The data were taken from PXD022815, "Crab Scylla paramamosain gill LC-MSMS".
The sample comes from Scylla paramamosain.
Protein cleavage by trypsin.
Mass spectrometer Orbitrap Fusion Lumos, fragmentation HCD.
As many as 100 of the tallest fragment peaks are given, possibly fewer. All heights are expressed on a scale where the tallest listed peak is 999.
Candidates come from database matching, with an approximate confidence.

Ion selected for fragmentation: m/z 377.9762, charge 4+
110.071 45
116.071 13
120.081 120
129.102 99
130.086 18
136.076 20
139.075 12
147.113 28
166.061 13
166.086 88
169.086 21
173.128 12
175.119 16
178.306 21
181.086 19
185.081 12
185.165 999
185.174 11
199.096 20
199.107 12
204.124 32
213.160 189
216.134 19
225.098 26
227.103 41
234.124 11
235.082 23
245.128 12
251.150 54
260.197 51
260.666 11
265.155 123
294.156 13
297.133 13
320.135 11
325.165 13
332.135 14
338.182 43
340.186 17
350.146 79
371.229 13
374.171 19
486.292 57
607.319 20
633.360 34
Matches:
1. IHSPILSKFPELK 99%
Modifications: none
Theoretical neutral mass: 1507.8762 Da
Error: -0.4 ppm
Backbone bonds with an ion: 6 of 12
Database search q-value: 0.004
Residues the ladder does not order: I1-H2, P4-K8, P10-E11
Peak identities:
147.113 y1
260.197 y2
486.292 y4
633.360 y5
251.150 b2
338.182 b3
129.102 y1-H2O
130.086 y1-NH3
371.229 y3-H2O
110.071 immonium H
120.081 immonium F